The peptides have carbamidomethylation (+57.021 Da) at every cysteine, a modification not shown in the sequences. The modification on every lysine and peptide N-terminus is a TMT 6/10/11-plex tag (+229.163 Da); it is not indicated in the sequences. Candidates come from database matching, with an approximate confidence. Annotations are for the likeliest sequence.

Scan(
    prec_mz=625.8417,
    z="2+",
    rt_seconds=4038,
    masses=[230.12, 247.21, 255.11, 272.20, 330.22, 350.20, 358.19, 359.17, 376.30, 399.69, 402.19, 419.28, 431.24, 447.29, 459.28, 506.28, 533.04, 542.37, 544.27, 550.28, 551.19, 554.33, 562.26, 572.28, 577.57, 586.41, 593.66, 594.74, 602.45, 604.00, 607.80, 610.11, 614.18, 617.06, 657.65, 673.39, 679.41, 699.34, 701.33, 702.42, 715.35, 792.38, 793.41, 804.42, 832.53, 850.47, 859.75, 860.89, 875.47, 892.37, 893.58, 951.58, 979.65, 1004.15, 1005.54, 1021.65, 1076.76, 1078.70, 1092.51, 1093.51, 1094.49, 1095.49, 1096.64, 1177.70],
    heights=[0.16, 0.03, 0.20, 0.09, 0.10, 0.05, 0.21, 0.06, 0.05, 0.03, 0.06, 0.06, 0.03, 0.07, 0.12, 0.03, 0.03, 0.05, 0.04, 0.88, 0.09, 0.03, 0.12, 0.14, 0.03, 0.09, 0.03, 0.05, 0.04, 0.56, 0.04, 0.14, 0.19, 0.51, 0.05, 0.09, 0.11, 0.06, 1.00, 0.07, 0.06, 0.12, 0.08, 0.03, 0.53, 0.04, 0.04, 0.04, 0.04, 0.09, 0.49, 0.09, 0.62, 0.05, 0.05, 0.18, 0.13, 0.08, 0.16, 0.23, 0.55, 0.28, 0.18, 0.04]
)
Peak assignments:
| m/z | ion |
|---|---|
| 255.11 | y2-17 |
| 272.20 | y2 |
| 330.22 | a1 |
| 358.19 | b1 |
| 359.17 | b1 iso1 |
| 402.19 | y3-17 |
| 419.28 | y3 |
| 431.24 | a2 |
| 447.29 | y7^2 |
| 459.28 | b2 |
| 544.27 | a3 |
| 550.28 | y4 |
| 551.19 | y4 iso1 |
| 554.33 | b3-18 |
| 572.28 | b3 |
| 617.06 | precursor-18^2 |
| 673.39 | a4 |
| 679.41 | y5 |
| 701.33 | b4 |
| 702.42 | b4 iso1 |
| 792.38 | y6 |
| 804.42 | a5 |
| 832.53 | b5 |
| 875.47 | y7-18 |
| 893.58 | y7 |
| 951.58 | a6 |
| 979.65 | b6 |
| 1076.76 | b7 |
Leading candidate: QTLEMFPR (0.99)
Modifications: only the fixed ones | Chemical formula: C53[13C]4H92N13[15N]O15S | Bonds covered: 7 of 7 | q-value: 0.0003 | Source protein: Ceruloplasmin (CP, P00450) | Position in protein: 1024-1031 | Taxon: Homo sapiens | Order taken from the database: none

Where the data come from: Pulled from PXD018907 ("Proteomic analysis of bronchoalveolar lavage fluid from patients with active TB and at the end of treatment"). Organism: Homo sapiens. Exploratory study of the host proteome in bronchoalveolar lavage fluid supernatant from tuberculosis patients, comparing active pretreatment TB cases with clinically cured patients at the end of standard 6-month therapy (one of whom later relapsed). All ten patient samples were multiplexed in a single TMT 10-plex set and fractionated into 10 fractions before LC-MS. Digestion enzyme: trypsin. The spectra come from Orbitrap Fusion Lumos, and fragmentation was by CID. Fragment masses are of low resolution, good to about 0.5 m/z.